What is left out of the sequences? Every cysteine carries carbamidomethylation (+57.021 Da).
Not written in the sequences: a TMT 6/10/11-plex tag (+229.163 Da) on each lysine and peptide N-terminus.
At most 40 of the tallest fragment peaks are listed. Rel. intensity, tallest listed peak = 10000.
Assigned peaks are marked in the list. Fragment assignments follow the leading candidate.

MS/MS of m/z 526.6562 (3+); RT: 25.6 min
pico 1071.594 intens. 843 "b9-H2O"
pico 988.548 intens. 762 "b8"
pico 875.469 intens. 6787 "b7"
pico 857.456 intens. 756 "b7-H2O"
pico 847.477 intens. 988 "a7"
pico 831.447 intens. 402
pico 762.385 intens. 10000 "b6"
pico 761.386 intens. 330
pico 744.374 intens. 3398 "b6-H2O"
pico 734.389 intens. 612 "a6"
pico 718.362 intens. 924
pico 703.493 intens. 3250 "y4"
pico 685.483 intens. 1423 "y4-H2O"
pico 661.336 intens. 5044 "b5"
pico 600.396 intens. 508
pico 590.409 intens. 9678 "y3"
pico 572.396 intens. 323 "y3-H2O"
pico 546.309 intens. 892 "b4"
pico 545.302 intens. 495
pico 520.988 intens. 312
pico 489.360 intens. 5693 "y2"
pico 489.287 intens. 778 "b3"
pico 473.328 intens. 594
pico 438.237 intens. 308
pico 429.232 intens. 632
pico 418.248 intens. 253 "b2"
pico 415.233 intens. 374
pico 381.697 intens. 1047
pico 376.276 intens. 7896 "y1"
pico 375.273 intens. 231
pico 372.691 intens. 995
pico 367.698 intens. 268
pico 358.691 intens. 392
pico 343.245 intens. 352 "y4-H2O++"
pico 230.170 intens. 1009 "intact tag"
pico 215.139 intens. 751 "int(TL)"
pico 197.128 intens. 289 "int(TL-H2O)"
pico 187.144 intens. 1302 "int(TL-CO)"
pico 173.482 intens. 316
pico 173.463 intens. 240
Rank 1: TSAGDTLLTIK
How sure: near certain
PTMs: only the fixed ones
Mass error: +1.6 ppm
Explained intensity: 88%
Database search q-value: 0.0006
Observed mass: 1576.947 Da
Specificity: one end was not made by the enzyme

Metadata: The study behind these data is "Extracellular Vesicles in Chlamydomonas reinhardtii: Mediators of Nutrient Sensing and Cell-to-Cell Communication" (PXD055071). Sample source (organism): Chlamydomonas reinhardtii. Cells grown in TAP or nitrogen-free TAP under continuous light at 25 °C; extracellular vesicles isolated from culture medium and proteins analysed by LC-MS/MS on an Orbitrap Fusion. Recorded for this sample: material: extracellular vesicles from culture medium. Enzymatic digestion was performed using trypsin. Spectra were acquired by HCD fragmentation; the instrument was Orbitrap Fusion.